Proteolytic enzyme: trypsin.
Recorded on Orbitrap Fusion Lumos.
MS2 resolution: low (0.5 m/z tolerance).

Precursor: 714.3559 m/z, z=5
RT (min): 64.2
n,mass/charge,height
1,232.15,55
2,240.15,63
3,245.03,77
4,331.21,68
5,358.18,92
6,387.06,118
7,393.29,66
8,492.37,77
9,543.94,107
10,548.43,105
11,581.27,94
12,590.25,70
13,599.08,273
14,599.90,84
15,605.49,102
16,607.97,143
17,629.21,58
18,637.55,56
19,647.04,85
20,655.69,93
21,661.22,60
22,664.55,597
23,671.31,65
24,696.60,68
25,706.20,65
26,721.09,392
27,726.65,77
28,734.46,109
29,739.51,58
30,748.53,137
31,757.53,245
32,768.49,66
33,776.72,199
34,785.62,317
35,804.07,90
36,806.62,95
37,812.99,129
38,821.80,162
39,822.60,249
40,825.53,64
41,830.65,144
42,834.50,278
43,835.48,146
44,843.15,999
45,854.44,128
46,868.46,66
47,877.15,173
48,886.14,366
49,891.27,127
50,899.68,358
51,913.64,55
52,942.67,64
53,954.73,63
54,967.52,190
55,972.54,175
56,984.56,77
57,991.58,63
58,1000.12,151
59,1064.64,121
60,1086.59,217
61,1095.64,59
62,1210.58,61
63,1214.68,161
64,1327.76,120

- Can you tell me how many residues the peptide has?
  Residue count: 31.

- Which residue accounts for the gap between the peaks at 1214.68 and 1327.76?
  Difference 113.08, in line with leucine or isoleucine (L/I) (residue mass 113.08).

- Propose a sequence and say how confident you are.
    AC(cam)VIHGTDLKDMTAEQIDEILQNHTEIVFAR | firm, 99%

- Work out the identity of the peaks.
  y3	393.29
y4	492.37
y5	605.49
y6	734.46
y7	835.48
y8	972.54
y9	1086.59
y9++	543.94
y10	1214.68
y10++	607.97
y11	1327.76
y11++	664.55
y12++	721.09
y14++	843.15
y15++	899.68
b2	232.15
b3	331.21
b5	581.27
b7	739.51
b8	854.44
b9	967.52
b10	1095.64
b11	1210.58
b12++	671.31
b14++	757.53
b15++	821.80
b16++	886.14
b17++	942.67
b18++	1000.12
b19++	1064.64
b15-H2O++	812.99
b16-H2O++	877.15
b10++ or b15+++	548.43
y13++ or b21+++	785.62

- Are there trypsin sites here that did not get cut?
  The sequence shows 1: after K10.

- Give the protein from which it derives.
  Sodium/potassium-transporting ATPase subunit alpha (ATP1A3, A0ABM5ETC5), residues 666 to 696.